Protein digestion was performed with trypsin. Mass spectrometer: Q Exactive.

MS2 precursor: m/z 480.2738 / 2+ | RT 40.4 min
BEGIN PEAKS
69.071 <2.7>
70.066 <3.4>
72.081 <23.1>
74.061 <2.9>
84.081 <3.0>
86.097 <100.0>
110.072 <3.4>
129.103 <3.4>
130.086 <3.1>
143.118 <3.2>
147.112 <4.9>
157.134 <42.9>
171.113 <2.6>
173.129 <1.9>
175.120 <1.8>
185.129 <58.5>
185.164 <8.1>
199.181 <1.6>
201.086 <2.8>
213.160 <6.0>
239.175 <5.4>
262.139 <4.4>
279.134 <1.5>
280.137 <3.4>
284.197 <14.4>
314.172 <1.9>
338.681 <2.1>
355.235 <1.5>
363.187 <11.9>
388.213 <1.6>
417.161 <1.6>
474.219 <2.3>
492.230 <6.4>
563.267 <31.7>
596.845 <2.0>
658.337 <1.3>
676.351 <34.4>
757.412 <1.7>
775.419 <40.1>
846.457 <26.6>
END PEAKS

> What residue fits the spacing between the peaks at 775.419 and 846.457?
The gap equals 71.038 and corresponds to alanine (A), which has a residue mass of 71.037.

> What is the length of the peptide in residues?
9 residues long.

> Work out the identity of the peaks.
| m/z | ion |
|---|---|
| 86.097 | imm L/I |
| 185.129 | b2 |
| 157.134 | a2 |
| 775.419 | y7 |
| 676.351 | y6 |
| 563.267 | y5 |
| 846.457 | y8 |
| 72.081 | imm V |
| 284.197 | b3 |
| 363.187 | y3 |
| 185.164 | internal VL-CO |
| 492.230 | y4 |
| 213.160 | internal VL |
| 147.112 | y1 |
| 262.139 | y2 |
| 129.103 | y1-H2O |
| 143.118 | internal AV-CO |
| 130.086 | y1-NH3 |
| 84.081 | imm K-NH3 |
| 74.061 | imm T |
| 201.086 | internal AE |
| 171.113 | internal AV |
| 474.219 | y4-H2O |
| 338.681 | y6^2+ |
| 314.172 | internal LAE |
| 757.412 | y7-H2O |
| 388.213 | y7^2+ |
| 417.161 | internal AETD |
| 355.235 | internal AVLA |
| 658.337 | y6-H2O |

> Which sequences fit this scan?
IAVLAETDK
Estimated confidence: 99%

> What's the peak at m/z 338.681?
The ion observed at m/z 338.681 is y6^2+. It represents the last 6 residues (LAETDK), charge 2+.

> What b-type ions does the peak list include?
b2 and b3.